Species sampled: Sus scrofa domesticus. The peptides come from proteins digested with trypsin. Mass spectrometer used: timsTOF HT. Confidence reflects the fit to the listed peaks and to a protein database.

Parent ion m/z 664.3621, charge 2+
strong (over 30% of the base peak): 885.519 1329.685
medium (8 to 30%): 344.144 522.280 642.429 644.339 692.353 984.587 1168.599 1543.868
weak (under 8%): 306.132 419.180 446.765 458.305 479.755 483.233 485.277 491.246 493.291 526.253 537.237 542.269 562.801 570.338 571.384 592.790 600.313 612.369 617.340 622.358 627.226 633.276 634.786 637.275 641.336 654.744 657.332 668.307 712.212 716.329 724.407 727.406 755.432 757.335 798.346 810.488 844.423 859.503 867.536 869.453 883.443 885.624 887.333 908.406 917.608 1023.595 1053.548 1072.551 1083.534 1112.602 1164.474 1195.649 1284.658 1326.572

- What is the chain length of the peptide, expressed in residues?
  Length: 13 residues.

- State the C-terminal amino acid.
  Leucine or isoleucine, symbol L/I.

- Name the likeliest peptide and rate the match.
    VDEVGGEALGRLL [99%]

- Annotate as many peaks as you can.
  344.14 b3; 458.31 y4; 542.27 b11^2; 571.38 y5; 642.43 y6; 757.34 b8; 810.49 y8-H2O; 885.52 y9; 984.59 y10; 1083.53 b11

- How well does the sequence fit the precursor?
  m/z (calc) = 664.3644; error = -3.5 ppm.

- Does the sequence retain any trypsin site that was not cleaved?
  Cleavage was missed after R11, for a total of 1.

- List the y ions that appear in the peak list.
  y4, y5, y6, y9 and y10.

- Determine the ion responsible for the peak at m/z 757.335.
  For m/z 757.335, the assignment is b8: the first 8 residues (VDEVGGEA), charge 1+.